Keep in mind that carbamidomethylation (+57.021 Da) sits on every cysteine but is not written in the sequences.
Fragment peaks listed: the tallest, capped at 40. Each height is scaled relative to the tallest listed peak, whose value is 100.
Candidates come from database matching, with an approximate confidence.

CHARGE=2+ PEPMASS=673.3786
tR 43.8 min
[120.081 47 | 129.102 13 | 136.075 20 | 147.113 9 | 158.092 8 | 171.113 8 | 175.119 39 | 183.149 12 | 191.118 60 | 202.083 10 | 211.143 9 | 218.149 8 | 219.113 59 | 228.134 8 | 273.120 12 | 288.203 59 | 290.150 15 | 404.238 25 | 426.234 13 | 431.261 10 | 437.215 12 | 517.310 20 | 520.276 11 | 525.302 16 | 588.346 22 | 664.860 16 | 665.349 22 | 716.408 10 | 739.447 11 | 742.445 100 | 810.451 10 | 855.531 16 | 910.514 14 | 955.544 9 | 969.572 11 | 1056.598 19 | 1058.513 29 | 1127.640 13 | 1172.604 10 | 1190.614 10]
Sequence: AFASNLPTLNVAK
Reliability: very high
PTMs: none
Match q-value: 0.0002
Species: Homo sapiens
Observed mass: 1344.743 Da
Assigned peaks: 147.113 [y1] | 218.149 [y2] | 431.261 [y4] | 742.445 [y7] | 855.531 [y8] | 969.572 [y9] | 1056.598 [y10] | 1127.640 [y11] | 219.113 [b2] | 290.150 [b3] | 129.102 [y1-H2O] | 191.118 [a2] | 664.860 [p-NH3++] | 171.113 [int. VA] | 183.149 [int. LP-CO] | 202.083 [int. SN] | 211.143 [int. LP] | 228.134 [int. NL] | 273.120 [int. ASN] | 426.234 [int. NLPT] | 525.302 [int. PTLNV] | 120.081 [imm. F]

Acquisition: Origin (species): Homo sapiens. Digestion protease: trypsin. The mass spectrometer used was Orbitrap Exploris 480, with HCD as the fragmentation method.